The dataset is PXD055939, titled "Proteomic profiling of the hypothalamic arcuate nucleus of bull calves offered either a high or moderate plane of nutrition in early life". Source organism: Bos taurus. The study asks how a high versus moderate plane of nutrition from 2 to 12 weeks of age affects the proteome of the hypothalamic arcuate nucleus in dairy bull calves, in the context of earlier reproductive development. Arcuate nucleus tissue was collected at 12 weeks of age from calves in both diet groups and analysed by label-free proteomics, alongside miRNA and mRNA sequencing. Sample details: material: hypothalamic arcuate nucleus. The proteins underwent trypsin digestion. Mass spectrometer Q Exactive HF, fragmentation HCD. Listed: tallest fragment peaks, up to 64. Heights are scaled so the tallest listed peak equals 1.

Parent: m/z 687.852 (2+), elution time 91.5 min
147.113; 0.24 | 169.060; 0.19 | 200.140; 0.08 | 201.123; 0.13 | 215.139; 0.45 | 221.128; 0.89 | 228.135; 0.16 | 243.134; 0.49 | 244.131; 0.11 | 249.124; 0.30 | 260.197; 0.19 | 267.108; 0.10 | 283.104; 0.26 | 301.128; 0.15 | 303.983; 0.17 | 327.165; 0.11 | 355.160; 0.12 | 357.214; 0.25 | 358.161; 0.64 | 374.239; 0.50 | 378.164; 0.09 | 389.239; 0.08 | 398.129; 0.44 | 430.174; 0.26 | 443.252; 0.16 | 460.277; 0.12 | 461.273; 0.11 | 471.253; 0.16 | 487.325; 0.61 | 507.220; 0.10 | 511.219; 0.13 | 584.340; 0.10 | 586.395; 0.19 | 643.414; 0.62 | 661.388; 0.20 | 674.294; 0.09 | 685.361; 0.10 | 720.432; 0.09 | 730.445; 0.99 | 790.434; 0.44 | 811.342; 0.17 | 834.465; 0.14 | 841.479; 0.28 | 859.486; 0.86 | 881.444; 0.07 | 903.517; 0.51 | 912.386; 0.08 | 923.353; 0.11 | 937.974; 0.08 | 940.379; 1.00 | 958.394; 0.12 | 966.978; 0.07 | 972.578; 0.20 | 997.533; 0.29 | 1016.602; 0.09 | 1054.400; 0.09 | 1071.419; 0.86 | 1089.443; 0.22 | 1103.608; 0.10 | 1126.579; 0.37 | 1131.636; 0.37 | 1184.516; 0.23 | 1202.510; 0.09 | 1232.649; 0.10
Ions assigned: 147.113 y1; 221.128 a2; 249.124 b2; 378.164 b3; 389.239 y3; 443.252 y4-NH3; 460.277 y4; 720.432 y6; 834.465 y7; 997.533 y8; 1126.579 y9
Call: TFEYNFLALEK
Probability correct: 0.98
Lower-ranked matches: none found
Mods: none | Chemical formula: C66H95N13O19 | Bond coverage: 7 of 10 | Source protein: Endosome-lysosome associated apoptosis and autophagy regulator 1 (ELAPOR1, A0AAA9SZ40) | Protein's organism: Bos taurus
Likely also present: LEDILESINSIK, charge 2, m/z 687.38; its peaks: 243.134 b2; 260.197 y2; 358.161 b3; 461.273 y4; 661.388 y6; 790.434 y7; 903.517 y8; 1016.602 y9